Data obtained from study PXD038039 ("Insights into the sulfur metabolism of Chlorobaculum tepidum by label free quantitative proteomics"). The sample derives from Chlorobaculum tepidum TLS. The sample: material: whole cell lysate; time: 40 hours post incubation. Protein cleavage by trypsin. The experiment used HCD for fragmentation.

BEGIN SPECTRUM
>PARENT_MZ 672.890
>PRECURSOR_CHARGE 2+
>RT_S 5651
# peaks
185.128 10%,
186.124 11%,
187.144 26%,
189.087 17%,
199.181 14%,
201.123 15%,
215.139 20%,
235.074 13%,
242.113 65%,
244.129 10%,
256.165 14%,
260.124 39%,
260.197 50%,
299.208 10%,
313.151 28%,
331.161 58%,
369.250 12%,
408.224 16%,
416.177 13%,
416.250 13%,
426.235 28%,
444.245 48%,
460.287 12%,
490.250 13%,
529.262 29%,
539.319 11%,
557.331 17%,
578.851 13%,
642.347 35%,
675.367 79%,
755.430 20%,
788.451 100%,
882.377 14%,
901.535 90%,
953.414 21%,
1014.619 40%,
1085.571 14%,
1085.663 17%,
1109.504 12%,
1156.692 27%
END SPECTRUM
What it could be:
1. STAALIIGKDDIK (almost certain, 99%)
Elemental formula: C59H105N15O20
Calculated mass: 1343.7660 Da
Explained intensity: 76%
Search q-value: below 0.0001
Neutral mass: 1343.765 Da
Order taken from the database: S1-T2, G8-K9, I12-K13
Peak identities: y2 at 260.197; y4 at 490.250; y6 at 675.367; y7 at 788.451; y8 at 901.535; y9 at 1014.619; y10 at 1085.663; y11 at 1156.692; y11^2 at 578.851; b2 at 189.087; b3 at 260.124; b4 at 331.161; b5 at 444.245; b6 at 557.331; b3-H2O at 242.113; b4-H2O at 313.151; b5-H2O at 426.235; b6-H2O at 539.319; a5 at 416.250; AL internal at 185.128; GK internal at 186.124; KD internal at 244.129; AAL internal at 256.165; IGK internal at 299.208; AALI internal at 369.250; GKDD internal at 416.177